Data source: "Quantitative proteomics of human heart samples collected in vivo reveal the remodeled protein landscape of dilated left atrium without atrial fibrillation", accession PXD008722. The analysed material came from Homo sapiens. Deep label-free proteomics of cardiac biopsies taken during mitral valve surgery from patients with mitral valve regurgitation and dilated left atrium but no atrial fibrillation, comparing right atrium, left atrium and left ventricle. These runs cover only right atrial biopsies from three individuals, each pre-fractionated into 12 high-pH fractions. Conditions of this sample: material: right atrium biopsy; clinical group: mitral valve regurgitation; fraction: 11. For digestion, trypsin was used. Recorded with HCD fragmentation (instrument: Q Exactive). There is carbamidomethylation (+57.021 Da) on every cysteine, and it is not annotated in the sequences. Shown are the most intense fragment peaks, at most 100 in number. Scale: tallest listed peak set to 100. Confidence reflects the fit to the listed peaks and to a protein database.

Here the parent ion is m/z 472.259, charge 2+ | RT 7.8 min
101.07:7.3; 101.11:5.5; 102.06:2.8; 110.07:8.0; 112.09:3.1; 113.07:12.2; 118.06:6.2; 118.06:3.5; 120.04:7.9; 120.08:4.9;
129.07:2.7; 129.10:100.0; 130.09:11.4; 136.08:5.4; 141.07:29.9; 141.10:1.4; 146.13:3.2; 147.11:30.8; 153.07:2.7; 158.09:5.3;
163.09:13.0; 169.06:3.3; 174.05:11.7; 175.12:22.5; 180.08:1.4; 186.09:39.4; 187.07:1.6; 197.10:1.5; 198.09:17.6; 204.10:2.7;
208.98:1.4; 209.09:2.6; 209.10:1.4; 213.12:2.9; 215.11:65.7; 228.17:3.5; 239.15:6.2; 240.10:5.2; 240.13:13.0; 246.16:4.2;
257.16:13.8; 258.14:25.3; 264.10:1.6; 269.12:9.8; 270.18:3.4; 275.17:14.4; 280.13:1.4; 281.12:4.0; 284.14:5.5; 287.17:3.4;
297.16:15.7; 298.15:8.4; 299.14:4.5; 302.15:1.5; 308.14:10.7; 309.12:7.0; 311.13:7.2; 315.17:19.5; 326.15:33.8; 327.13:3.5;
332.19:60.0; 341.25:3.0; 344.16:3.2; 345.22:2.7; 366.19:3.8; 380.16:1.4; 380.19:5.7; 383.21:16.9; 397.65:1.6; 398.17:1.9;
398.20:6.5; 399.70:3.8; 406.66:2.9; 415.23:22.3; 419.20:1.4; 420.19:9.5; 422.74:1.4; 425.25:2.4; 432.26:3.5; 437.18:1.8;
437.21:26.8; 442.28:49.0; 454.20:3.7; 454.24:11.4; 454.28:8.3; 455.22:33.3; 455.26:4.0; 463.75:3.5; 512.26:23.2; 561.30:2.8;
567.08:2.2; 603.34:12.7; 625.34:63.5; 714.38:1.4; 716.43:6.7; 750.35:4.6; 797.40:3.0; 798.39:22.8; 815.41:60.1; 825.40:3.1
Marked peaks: 175.12 y1 | 246.16 y2 | 383.21 y3 | 512.26 y4 | 625.34 y5 | 815.41 y6 | 432.26 b3 | 561.30 b4 | 158.09 y1-NH3 | 366.19 y3-NH3 | 797.40 y6-H2O | 798.39 y6-NH3 | 399.70 y6-NH3++ | 302.15 b2-NH3 | 415.23 b3-NH3 | 101.11 a1 | 463.75 parent-NH3++ | 380.19 internal-LEH | 102.06 imm. E | 110.07 imm. H | 112.09 imm. R-NH3
Sequence: KW(+3.99)LEHAR - 90%
Modifications: oxidation to kynurenine on W2; Backbone bonds with an ion: 6 of 6; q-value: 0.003; Source protein: Delta-1-pyrroline-5-carboxylate dehydrogenase, mitochondrial (ALDH4A1, P30038); Protein positions: 402-408; Organism: Homo sapiens; Observed mass: 942.503 Da